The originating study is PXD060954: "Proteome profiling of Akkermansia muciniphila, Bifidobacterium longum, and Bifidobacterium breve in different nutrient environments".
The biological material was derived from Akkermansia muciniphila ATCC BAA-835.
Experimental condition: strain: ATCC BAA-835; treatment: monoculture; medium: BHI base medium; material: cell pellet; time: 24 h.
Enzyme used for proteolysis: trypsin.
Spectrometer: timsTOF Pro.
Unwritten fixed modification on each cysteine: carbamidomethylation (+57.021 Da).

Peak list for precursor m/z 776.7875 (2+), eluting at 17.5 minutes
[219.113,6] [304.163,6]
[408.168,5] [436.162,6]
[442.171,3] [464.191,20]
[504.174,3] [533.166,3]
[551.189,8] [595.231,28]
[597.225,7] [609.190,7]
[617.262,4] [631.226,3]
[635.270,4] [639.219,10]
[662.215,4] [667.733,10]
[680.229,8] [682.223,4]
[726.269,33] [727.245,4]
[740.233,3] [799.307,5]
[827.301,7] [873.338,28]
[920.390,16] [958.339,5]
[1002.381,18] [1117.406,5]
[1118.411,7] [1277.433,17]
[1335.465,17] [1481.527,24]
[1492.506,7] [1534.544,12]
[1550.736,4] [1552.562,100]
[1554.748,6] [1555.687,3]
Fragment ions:
y2 +ER: 304.163
y3 +C: 464.191
y4 +M: 595.231
y5 +M: 726.269
y6 +F: 873.338
y7 +E: 1002.381
y8 +D: 1117.406
y9 +C: 1277.433
y9 2+: 639.219
y10 2+ +G: 667.733
y11 +F: 1481.527
b2 +AF: 219.113
b4 +GC: 436.162
b5 +D: 551.189
b6 +E: 680.229
b7 +F: 827.301
b8 +M: 958.339
b6-H2O: 662.215
a4: 408.168
a7: 799.307
prec: 1552.562
Match: AFGCDEFMMCER
Match confidence: firm
Chemical formula: C63H93N17O21S4; Theoretical neutral mass: 1551.5615 Da; Protein match: 3-deoxy-8-phosphooctulonate synthase (Amuc_0676, B2UPX8); Protein positions: 153-164; Organism: Akkermansia muciniphila; Neutral mass: 1551.560 Da; Order not shown by the fragments: E11-R12